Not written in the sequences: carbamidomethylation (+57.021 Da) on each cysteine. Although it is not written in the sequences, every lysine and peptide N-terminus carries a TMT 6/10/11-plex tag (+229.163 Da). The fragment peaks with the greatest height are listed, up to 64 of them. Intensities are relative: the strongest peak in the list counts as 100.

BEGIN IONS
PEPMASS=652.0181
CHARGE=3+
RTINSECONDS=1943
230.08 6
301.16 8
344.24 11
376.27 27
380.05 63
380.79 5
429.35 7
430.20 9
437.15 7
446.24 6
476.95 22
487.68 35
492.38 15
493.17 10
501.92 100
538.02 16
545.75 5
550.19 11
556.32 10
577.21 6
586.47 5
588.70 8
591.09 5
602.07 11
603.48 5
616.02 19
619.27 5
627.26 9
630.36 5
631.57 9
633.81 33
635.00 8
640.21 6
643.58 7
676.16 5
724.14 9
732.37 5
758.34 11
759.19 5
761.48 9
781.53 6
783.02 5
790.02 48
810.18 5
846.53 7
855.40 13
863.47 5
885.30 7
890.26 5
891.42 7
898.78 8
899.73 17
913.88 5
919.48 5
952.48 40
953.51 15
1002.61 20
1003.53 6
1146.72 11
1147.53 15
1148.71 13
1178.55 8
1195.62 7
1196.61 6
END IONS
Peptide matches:
1. GKDNEPPGPIDNSR: 0.99
PTMs: only the fixed ones
Bond coverage: 7 of 13
Observed mass: 1953.032 Da
Fragment ions:
ion	m/z
y3	376.27
y7 2+ or b3 2+	380.05
y9 2+	476.95
b5 2+	501.92
b6 2+	550.19
b8 2+	627.26
b10 2+	732.37
y7	758.34
y7 isotope	759.19
b11 2+	790.02
y8	855.40
y9	952.48
y9 isotope	953.51
b5	1002.61
b5 isotope	1003.53
y11	1195.62

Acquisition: Taxon: Homo sapiens. Conditions of this sample: strain: SH-SY5Y; material: cell lysate; extract: streptavidin enrichment of probe-labelled proteins. Cleavage enzyme: trypsin. Acquisition details: instrument Orbitrap Fusion Lumos, fragmentation CID. Fragment tolerance: 0.5 m/z.